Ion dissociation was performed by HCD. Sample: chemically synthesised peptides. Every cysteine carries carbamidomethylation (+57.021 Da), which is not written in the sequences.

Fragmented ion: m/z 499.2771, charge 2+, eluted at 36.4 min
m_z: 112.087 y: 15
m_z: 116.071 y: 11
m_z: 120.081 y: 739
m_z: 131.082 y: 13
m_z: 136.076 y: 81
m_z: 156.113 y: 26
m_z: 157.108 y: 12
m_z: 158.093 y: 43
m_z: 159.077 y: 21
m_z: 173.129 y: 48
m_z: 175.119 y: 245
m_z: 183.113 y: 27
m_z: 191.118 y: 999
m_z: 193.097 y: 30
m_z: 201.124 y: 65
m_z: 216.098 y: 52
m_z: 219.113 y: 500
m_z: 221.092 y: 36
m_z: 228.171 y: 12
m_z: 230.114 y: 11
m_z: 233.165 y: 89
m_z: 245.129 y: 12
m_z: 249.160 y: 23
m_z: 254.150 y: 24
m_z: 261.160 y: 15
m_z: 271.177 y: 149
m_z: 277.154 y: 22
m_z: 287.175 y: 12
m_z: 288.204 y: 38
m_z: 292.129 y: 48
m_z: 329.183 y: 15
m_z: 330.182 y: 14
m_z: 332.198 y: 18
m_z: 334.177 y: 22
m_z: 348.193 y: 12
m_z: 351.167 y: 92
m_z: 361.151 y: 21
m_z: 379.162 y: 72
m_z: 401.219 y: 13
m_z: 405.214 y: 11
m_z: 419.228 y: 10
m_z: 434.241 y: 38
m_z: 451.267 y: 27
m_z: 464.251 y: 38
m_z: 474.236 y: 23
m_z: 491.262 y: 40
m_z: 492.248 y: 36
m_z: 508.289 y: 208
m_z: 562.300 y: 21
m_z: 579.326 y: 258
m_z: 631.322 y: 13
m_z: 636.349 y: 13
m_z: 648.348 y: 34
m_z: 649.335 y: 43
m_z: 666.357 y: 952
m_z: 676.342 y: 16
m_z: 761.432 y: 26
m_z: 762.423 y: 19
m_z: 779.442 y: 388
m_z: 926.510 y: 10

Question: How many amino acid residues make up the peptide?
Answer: The peptide is 9 residues long.

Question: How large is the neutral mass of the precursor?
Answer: 996.540 Da, obtained as 2 × (m/z − 1.00728).

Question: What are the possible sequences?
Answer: AFISAGYLR (prob. 99%)

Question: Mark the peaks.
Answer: 175.119 y1, 288.204 y2, 451.267 y3, 508.289 y4, 579.326 y5, 666.357 y6, 779.442 y7, 926.510 y8, 219.113 b2, 332.198 b3, 419.228 b4, 157.108 y1-H2O, 158.093 y1-NH3, 271.177 y2-NH3, 434.241 y3-NH3, 491.262 y4-NH3, 562.300 y5-NH3, 648.348 y6-H2O, 649.335 y6-NH3, 761.432 y7-H2O, 401.219 b4-H2O, 191.118 a2, 131.082 internal SA-CO, 159.077 internal SA, 173.129 internal IS-CO, 183.113 internal IS-H2O, 193.097 internal GY-CO, 201.124 internal IS, 216.098 internal SAG, 221.092 internal GY, 233.165 internal FI-CO, 249.160 internal YL-CO, 261.160 internal FI, 277.154 internal YL, 292.129 internal AGY, 329.183 internal ISAG, 330.182 internal FIS-H2O, 334.177 internal GYL, 348.193 internal FIS, 379.162 internal SAGY, 405.214 internal AGYL, 112.087 Imm-R-NH3, 120.081 Imm-F, 136.076 Imm-Y

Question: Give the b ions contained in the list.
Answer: b2, b3 and b4.